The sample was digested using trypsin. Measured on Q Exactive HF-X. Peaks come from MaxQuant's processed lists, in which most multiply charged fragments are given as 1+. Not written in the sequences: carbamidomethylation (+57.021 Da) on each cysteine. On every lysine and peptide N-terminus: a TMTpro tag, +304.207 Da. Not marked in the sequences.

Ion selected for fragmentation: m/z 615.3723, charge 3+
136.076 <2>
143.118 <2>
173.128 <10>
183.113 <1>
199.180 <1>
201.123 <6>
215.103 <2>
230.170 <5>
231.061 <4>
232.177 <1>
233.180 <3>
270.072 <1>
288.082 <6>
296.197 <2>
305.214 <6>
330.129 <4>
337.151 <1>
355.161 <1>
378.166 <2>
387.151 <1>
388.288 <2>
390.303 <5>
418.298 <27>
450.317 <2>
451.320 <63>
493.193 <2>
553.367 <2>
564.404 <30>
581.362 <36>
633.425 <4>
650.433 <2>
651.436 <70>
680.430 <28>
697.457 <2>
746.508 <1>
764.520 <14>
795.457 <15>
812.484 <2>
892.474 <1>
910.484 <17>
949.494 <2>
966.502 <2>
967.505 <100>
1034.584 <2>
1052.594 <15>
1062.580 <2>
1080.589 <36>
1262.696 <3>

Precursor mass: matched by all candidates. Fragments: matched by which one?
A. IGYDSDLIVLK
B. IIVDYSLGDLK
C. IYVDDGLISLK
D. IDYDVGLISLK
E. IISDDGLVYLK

IYVDDGLISLK, candidate C. A count of matched b and y ions gives 3 for A, 3 for B, 11 for C, 8 for D and 3 for E.

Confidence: 99%
Ions assigned: 136.076 -> imm(Y) | 173.128 -> int. IS-CO | 183.113 -> int. IS-H2O | 201.123 -> int. IS | 215.103 -> int. VD | 231.061 -> int. DD | 288.082 -> int. DDG | 305.214 -> whole tag | 330.129 -> int. VDD | 378.166 -> int. YVD | 387.151 -> int. VDDG | 390.303 -> a1 | 418.298 -> b1 | 451.320 -> y1 | 493.193 -> int. YVDD | 553.367 -> a2 | 564.404 -> y2 | 581.362 -> b2 | 633.425 -> y3-H2O | 651.436 -> y3 | 680.430 -> b3 | 746.508 -> y4-H2O | 764.520 -> y4 | 795.457 -> b4 | 892.474 -> b5-H2O | 910.484 -> b5 | 949.494 -> b6-H2O | 967.505 -> b6 | 1052.594 -> a7 | 1062.580 -> b7-H2O | 1080.589 -> b7 | 1262.696 -> b9-H2O